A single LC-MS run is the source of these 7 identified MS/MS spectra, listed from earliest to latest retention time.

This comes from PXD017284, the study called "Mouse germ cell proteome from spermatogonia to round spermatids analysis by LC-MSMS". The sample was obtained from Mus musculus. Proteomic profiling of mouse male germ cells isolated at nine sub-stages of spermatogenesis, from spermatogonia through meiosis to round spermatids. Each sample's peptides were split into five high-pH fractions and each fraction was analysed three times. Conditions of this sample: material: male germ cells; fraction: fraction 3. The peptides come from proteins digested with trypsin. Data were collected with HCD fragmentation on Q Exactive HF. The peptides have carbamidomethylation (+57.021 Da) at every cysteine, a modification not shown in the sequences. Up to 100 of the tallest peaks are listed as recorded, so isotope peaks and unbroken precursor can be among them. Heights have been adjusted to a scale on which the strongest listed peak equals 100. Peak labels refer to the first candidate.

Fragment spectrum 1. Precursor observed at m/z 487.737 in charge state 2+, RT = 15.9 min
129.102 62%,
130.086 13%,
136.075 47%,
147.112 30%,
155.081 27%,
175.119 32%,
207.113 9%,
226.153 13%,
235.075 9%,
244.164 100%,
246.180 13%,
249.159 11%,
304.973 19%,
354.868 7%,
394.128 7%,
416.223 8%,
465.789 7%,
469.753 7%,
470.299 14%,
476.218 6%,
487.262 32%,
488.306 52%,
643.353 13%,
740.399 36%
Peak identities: y1 (175.119), y4 (416.223), y7 (643.353), y8 (740.399), b2 (235.075)
Match: M(ox)SPGVAGSPR (confidence 90%)
Formula: C39H67N13O14S
Neutral mass: 973.459 Da
Order not shown by the fragments: M1-S2, G4-A6, G7-P9

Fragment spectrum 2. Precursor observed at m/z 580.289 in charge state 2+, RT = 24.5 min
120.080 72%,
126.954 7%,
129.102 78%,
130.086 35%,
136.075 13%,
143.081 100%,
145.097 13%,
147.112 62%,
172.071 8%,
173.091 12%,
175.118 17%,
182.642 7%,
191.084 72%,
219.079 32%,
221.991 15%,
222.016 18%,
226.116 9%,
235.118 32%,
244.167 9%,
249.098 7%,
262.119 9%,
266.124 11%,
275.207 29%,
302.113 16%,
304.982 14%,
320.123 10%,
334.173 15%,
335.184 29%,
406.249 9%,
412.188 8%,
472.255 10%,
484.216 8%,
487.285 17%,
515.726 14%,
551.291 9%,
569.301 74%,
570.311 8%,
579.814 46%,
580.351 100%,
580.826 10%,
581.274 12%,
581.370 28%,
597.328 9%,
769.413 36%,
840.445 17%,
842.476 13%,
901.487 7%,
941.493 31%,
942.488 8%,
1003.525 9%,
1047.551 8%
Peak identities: y1 (147.112), y3 (335.184), y4 (472.255), y5 (569.301), y7 (769.413), y8 (840.445), y9 (941.493), b2 (219.079), b3 (320.123), y1-H2O (129.102), y1-NH3 (130.086), y5-H2O (551.291), b3-H2O (302.113), a2 (191.084)
Match: SMTASLPHSTK (confidence 99%)
Formula: C48H82N14O17S
Neutral mass: 1158.563 Da
Order not shown by the fragments: S1-M2, S5-L6, S9-T10

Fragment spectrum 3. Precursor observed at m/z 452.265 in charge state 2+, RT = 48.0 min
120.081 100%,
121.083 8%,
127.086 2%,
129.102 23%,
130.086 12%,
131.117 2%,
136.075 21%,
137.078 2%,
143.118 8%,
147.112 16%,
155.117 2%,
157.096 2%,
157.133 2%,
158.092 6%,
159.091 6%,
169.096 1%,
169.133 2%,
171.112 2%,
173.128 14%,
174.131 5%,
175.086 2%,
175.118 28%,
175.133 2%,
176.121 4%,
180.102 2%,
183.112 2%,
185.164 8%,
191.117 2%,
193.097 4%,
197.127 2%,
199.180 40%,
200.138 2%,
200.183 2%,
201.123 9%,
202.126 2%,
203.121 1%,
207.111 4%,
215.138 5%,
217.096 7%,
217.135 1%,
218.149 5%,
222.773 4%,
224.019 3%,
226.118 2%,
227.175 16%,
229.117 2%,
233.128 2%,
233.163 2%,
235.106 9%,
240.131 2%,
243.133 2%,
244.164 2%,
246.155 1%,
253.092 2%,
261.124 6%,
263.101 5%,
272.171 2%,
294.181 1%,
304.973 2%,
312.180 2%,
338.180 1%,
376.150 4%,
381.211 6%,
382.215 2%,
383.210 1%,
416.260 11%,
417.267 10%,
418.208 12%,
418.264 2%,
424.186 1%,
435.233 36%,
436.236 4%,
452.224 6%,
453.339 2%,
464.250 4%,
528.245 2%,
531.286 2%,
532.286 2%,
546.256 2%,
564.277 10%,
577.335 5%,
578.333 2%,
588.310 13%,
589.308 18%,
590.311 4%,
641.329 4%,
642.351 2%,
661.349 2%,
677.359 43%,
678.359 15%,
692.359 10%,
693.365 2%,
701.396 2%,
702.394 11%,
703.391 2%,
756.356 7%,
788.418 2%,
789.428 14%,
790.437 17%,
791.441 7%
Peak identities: y1 (175.118), y2 (338.180), y3 (435.233), y4 (564.277), y5 (677.359), y6 (790.437), b2 (227.175), y1-NH3 (158.092), y3-NH3 (418.208), a2 (199.180), Y immonium (136.075), Y immonium isotope (137.078), y1 isotope (176.121), a2 isotope (200.183), y3 isotope (436.236), y5 isotope (678.359), y6 isotope (791.441)
Match: ILLEPYR (confidence 99%)
Formula: C43H70N10O11
Neutral mass: 902.515 Da
Order not shown by the fragments: none

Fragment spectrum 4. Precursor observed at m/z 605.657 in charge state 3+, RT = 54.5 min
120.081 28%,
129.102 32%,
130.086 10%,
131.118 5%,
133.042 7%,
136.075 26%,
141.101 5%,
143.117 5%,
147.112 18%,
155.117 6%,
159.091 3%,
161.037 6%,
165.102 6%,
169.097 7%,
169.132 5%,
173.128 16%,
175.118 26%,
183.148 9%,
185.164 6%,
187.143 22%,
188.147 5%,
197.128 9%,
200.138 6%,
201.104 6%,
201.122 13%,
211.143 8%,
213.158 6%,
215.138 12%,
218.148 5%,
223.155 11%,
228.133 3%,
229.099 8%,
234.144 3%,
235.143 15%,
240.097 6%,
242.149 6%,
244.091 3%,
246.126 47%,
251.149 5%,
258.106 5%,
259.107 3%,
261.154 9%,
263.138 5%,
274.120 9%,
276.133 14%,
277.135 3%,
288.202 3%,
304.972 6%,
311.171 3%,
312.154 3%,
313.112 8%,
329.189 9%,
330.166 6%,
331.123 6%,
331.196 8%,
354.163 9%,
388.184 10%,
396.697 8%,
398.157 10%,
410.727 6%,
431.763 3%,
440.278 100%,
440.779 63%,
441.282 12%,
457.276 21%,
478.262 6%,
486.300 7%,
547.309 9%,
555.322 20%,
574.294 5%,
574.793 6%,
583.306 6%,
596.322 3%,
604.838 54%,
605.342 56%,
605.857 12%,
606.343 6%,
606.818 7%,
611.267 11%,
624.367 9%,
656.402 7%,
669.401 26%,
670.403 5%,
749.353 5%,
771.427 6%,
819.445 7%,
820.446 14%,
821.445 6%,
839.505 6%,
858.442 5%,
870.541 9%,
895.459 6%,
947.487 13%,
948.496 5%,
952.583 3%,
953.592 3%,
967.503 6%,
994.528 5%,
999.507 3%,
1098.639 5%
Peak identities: y1 (147.112), y2 (261.154), y4 (457.276), y6 (656.402), y8 (870.541), y10 (1098.639), y15^2 (771.427), b2 (274.120), y1-H2O (129.102), y1-NH3 (130.086), y9-NH3 (952.583), y16-NH3^2 (819.445), a1 (133.042), a2 (246.126), y9-NH3 isotope (953.592)
Match: CIDGASIEVTLAKPVNK (confidence 99%)
Formula: C78H135N21O26S
Neutral mass: 1813.949 Da
Order not shown by the fragments: C1-I2, D3-I7, E8-V9, T10-L11, A12-K13, P14-V15

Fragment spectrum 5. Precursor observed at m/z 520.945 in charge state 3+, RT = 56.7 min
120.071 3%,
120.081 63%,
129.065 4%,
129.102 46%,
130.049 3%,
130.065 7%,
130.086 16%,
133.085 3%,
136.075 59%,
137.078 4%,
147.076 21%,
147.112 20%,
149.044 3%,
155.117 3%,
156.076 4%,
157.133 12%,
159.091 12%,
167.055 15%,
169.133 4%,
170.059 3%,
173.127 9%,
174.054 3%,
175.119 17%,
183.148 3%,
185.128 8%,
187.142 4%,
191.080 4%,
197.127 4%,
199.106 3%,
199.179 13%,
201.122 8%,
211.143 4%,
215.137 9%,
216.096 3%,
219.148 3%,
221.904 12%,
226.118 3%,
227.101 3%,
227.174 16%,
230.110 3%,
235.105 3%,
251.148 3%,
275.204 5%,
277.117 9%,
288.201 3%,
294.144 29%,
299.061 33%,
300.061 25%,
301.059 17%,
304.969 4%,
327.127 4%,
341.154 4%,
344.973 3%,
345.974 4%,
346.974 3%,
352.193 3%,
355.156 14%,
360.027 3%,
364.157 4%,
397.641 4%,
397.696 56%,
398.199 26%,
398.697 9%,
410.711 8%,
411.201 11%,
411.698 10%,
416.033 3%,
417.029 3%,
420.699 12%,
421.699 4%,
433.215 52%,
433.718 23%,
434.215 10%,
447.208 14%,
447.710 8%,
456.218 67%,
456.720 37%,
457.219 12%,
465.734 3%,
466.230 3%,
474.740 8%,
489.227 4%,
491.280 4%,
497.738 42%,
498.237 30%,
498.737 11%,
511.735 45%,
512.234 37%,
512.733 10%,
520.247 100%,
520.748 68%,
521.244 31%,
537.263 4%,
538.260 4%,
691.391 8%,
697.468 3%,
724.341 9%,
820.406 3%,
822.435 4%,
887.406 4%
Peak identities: y1 (147.112), y2 (275.204), y4 (491.280), y6 (691.391), y7 (822.435), b2 (211.143), y1-H2O (129.102), y1-NH3 (130.086), b6-H2O (537.263), a2 (183.148)
Match: IPEGASLAMSLTDKK (confidence 90%)
Formula: C67H117N17O23S
Neutral mass: 1559.813 Da
Order not shown by the fragments: I1-P2, E3-A8, S10-L11, T12-D13

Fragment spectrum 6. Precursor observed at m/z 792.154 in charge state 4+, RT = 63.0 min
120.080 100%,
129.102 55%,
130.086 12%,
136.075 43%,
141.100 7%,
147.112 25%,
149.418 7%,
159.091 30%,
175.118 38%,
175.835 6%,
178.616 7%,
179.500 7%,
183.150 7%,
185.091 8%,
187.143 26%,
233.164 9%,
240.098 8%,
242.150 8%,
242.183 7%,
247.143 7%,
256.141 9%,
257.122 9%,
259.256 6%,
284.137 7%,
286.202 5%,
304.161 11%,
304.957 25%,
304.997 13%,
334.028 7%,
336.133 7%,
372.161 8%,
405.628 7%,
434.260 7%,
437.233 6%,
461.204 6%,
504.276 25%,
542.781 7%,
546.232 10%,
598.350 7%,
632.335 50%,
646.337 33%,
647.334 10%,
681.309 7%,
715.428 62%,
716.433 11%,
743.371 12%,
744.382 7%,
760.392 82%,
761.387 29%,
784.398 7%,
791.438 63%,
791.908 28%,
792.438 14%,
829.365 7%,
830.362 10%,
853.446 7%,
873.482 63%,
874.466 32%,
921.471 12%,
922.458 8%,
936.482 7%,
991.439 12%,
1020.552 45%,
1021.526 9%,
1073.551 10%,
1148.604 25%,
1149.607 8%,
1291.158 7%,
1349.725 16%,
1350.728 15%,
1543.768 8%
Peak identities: y1 (175.118), y2 (304.161), y4 (504.276), y5 (632.335), y6 (760.392), y7 (873.482), y7^2 (437.233), y8 (1020.552), y9 (1148.604), b2 (242.183), b7 (715.428), b16^2 (853.446), b20^2 (1073.551), y6-NH3 (743.371), b6-H2O (598.350), b18-H2O^2 (936.482), internal PS (185.091), internal LQ (242.150), internal QQ (257.122), F immonium (120.080), b7 isotope (716.433), y6-NH3 isotope (744.382), y9 isotope (1149.607)
Match: KLVSSTVPSNITPHEDPSQQFLQQSLER (confidence 90%)
Formula: C137H221N39O47
Neutral mass: 3164.587 Da
Order not shown by the fragments: K1-L2, V3-V7, P8-D16, P17-Q19, S25-L26

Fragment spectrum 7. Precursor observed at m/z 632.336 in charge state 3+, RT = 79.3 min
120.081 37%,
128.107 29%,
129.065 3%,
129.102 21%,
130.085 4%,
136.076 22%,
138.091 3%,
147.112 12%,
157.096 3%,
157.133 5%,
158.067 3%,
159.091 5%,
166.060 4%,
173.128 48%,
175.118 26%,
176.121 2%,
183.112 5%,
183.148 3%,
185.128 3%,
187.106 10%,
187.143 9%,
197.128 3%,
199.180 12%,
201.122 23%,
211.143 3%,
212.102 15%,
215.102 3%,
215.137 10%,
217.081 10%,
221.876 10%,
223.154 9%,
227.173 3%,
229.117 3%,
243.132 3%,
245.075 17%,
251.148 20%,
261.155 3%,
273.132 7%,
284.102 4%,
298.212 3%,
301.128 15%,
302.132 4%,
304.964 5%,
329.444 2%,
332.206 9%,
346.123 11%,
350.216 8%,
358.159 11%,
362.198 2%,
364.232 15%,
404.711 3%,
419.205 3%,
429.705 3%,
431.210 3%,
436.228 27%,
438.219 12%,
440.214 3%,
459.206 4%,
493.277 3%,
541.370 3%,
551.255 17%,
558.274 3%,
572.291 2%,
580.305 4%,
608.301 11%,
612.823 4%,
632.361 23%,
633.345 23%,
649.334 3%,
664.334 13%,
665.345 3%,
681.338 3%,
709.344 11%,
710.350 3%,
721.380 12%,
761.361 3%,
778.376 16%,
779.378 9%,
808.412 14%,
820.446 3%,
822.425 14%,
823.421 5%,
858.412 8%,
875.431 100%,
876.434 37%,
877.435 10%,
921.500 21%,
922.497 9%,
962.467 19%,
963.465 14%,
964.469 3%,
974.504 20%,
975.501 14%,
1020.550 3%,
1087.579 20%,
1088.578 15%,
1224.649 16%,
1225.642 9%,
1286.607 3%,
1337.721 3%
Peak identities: y1 (175.118), y3 (436.228), y4 (551.255), y5 (664.334), y6 (778.376), y7 (875.431), y7^2 (438.219), y8 (974.504), y9 (1087.579), y10 (1224.649), y10^2 (612.823), y11 (1337.721), b2 (201.122), b5 (558.274), b7 (808.412), b7^2 (404.711), b8 (921.500), y3-NH3 (419.205), y6-NH3 (761.361), y7-NH3 (858.412), y7-NH3^2 (429.705), b2-H2O (183.112), b13-H2O^2 (721.380), a2 (173.128), internal VP (197.128), internal IL-CO (199.180), internal PN (212.102), internal EI-CO (215.137), internal TD (217.081), internal LH-CO (223.154), internal IL (227.173), internal ID (229.117), internal EI (243.132), internal DE (245.075), internal LH (251.148), internal TDE (346.123), internal HLV (350.216), internal DEI (358.159), internal ILH (364.232), internal PNID (440.214), internal TDEI (459.206), internal EILH (493.277), F immonium (120.081), y1 isotope (176.121), y6 isotope (779.378), y7 isotope (876.434), y7 2nd isotope (877.435), b8 isotope (922.497), y8 isotope (975.501), y9 isotope (1088.578), y10 isotope (1225.642)
Match: VTDEILHLVPNIDNFR (confidence 99%)
Formula: C85H135N23O26
Neutral mass: 1893.986 Da
Order not shown by the fragments: V1-T2, D3-I5, N14-F15